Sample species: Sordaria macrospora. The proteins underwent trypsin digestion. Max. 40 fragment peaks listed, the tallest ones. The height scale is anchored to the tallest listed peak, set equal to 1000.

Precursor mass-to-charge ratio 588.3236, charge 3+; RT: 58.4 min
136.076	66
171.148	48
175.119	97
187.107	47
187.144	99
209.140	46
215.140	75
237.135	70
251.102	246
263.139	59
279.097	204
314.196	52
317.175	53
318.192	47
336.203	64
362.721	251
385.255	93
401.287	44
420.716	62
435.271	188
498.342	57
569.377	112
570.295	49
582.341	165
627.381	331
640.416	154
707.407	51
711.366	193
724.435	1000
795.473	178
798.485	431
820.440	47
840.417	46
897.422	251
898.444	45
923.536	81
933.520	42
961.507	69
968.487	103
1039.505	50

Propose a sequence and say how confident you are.
HVVVFEEGAAPPELLR, very high, 99%

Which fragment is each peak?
{"y1": 175.119, "a2": 209.140, "b2": 237.135, "y5++": 314.196, "b3-H2O": 318.192, "b3": 336.203, "y6++": 362.721, "y3": 401.287, "b7++": 420.716, "b4": 435.271, "b5": 582.341, "y5": 627.381, "y6-NH3": 707.407, "y6": 724.435, "y7": 795.473, "b7": 840.417, "y9": 923.536, "b9": 968.487}
Looks chimeric with: DYVSAAALPIR (2+, m/z 588.32): b2 279.097, y3 385.255, y4 498.342, y5 569.377, y6 640.416, y8 798.485